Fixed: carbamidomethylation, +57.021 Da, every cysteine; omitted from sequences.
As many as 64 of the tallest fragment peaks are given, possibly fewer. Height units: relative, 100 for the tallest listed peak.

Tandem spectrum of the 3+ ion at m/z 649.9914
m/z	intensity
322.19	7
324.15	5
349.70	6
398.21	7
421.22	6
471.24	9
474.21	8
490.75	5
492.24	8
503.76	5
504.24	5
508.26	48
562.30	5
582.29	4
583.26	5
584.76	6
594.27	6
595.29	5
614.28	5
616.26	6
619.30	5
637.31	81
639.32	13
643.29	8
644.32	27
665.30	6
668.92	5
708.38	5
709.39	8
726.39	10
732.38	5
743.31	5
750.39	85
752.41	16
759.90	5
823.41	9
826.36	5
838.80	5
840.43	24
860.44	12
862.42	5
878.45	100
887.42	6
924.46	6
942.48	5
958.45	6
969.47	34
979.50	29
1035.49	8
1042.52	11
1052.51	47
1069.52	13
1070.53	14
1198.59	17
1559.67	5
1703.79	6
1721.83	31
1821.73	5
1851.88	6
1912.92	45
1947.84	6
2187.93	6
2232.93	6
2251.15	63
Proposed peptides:
* LLNHTFNETQIEWFR	almost certain, 99%
Cleavages seen: 9 of 14
Protein: Aconitate hydratase, mitochondrial (Aco2, Q99KI0)
Location: 753-767
Species: Mus musculus
Peptide ends: one end was not made by the enzyme
Order not shown by the fragments: L1-F6
Peak identities: 322.19 is y2, 508.26 is y3, 562.30 is b5-17, 619.30 is y4-18, 637.31 is y4, 644.32 is p-17(3+), 708.38 is b6-18, 726.39 is b6, 732.38 is y5-18, 750.39 is y5, 823.41 is b7-17, 840.43 is b7, 860.44 is y6-18, 878.45 is y6, 887.42 is b14(2+), 969.47 is b8, 979.50 is y7, 1042.52 is a9, 1052.51 is b9-18, 1070.53 is b9, 1198.59 is b10, 1703.79 is y13-18

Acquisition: The biological material was derived from Mus musculus. Sample details: material: sperm from caudal epididymis; time: 8 weeks old; multiplexed genotypes: Tmem232 knockout and wild type. Protease: trypsin. What were the spectra measured on? timsTOF Pro. Fragment m/z values are singly charged equivalents where a charge could be assigned, and as recorded otherwise.